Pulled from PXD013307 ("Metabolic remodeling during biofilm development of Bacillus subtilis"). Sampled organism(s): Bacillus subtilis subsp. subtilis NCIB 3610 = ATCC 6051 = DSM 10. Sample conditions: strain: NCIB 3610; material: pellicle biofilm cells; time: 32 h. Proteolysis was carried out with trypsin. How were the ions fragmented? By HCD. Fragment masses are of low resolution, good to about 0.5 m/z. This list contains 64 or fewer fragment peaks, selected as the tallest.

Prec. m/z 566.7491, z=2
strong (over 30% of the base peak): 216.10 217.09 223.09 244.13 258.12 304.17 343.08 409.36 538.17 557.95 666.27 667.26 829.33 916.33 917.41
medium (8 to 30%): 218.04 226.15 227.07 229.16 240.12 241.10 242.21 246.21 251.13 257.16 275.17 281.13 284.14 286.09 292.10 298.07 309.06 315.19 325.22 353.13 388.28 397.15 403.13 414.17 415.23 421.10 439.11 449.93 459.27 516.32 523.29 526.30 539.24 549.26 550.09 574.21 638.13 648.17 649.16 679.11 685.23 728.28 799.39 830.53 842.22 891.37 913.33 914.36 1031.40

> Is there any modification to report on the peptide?
No modification to report.

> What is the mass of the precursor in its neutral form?
1131.484 Da, calculated as (m/z − 1.00728) × 2.

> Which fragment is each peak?
| m/z | ion |
|---|---|
| 246.21 | y(2) |
| 409.36 | y(3) |
| 538.17 | y(4) |
| 666.27 | y(5) |
| 829.33 | y(6) |
| 916.33 | y(7) |
| 1031.40 | y(8) |
| 516.32 | y(8)++ |
| 217.09 | b(2) |
| 304.17 | b(3) |
| 286.09 | b(3)-H2O |
| 557.95 | prec-H2O++ |
| 539.24 | y(4) 13C |
| 667.26 | y(5) 13C |
| 917.41 | y(7) 13C |

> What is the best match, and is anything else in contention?
TDSYQEYAR (99%)